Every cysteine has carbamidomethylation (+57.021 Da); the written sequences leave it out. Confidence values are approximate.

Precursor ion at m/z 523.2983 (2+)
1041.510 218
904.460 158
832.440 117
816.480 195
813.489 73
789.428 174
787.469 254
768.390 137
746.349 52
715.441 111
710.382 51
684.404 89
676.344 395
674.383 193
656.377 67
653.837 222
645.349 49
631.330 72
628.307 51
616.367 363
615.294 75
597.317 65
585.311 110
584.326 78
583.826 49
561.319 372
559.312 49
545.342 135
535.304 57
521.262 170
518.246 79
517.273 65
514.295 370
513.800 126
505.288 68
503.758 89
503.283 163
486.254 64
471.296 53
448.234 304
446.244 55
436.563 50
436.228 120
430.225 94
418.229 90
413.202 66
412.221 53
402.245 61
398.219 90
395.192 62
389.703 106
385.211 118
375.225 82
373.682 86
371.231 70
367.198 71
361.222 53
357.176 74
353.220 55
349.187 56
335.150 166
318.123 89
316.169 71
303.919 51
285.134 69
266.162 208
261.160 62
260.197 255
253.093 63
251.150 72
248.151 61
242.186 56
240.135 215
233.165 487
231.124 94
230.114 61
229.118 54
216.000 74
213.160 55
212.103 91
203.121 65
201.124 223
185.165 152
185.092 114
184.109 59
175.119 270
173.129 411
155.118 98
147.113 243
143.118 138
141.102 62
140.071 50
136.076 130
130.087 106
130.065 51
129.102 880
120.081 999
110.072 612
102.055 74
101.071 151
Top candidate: QTTVIQDLK
ID confidence: 99%
Could also be: nothing close
Formula: C45H80N12O16
Calculated monoisotopic mass: 1044.5815 Da
Source protein: Early endosome antigen 1 (Eea1, Q8BL66)
Residues: 203-211
Stretches of unproven order: Q1-T2
What each peak is:
y_1: 147.113
y_2: 260.197
y_3: 375.225
y_4: 503.283
y_5: 616.367
y_6: 715.441
y_7: 816.480
b_2: 230.114
b_4: 430.225
y_1-H2O: 129.102
y_1-NH3: 130.087
y_2-H2O: 242.186
y_4-NH3: 486.254
b_2-H2O: 212.103
b_4-H2O: 412.221
b_4-NH3: 413.202
b_7-H2O: 768.390
a_1: 101.071
p-H2O^2: 514.295

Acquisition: Sample source (organism): Mus musculus. Conditions of this sample: genotype: wild type; health: healthy. Digest: trypsin. Fragmentation was carried out by HCD, with Q Exactive HF-X as the instrument.